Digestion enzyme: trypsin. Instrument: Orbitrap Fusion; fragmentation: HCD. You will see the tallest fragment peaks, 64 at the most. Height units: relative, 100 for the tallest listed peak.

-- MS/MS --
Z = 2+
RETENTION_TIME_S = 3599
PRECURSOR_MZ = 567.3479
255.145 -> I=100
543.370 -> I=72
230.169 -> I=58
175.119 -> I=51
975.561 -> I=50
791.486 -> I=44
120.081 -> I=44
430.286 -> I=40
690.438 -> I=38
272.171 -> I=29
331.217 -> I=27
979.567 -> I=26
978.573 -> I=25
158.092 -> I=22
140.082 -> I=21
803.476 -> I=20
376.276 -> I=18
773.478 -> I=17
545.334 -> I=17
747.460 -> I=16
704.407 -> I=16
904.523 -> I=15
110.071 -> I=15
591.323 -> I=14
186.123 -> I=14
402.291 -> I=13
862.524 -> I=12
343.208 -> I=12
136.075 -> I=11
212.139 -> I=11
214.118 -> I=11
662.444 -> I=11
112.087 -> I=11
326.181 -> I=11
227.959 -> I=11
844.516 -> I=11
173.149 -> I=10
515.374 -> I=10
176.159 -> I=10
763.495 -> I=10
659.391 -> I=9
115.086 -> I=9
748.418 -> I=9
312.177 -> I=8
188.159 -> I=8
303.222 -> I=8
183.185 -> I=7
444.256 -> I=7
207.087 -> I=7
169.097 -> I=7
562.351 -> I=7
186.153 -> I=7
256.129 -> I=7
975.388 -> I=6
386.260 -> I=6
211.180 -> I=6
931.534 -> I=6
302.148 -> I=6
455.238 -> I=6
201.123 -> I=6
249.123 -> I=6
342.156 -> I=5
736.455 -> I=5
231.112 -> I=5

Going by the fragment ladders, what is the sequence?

In neutral form, the 2+ precursor at m/z 567.3479 has a mass of 1132.681 Da.

y ladder (C-terminus first), start = water + proton (19.018):
y1 175.119: +156.101 = R
y2 272.171: +97.052 = P
y3 343.208: +71.037 = A
y4 444.256: +101.048 = T
y5 591.323: +147.067 = F
y6 704.407: +113.084 = L/I
y7 803.476: +99.069 = V
Beyond the last y ion, up to the whole peptide (MH+): 330.21 = T with the terminal +229.16

We read the b series from the N-terminus, starting from a proton (1.007):
b1 331.217: +330.210 = T with the terminal +229.16
b2 430.286: +99.069 = V
b3 543.370: +113.084 = L/I
b4 690.438: +147.068 = F
b5 791.486: +101.048 = T
b6 862.524: +71.038 = A
Taking water and the last b ion from MH+ leaves 253.15 = a gap that fits P + R (order open)

Peptide matched to the spectrum: [TMT6plex]-TVLFTAPR, computed mass 1132.681 Da. These steps cannot tell L from I.

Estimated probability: 99%
Peak annotations: imm R-NH3 at 112.087, imm F at 120.081, y1-NH3 at 158.092, int. AP at 169.097, y1 at 175.119, y4-NH3++ at 214.118, tag ion at 230.169, int. FT-H2O at 231.112, int. FT at 249.123, y2-NH3 at 255.145, y2 at 272.171, a1 at 303.222, y3-NH3 at 326.181, b1 at 331.217, y3 at 343.208, a2 at 402.291, b2 at 430.286, y4 at 444.256, a3 at 515.374, b3 at 543.370, y5 at 591.323, a4 at 662.444, b4 at 690.438, y6 at 704.407, a5 at 763.495, b5-H2O at 773.478, b5 at 791.486, y7 at 803.476, b6-H2O at 844.516, b6 at 862.524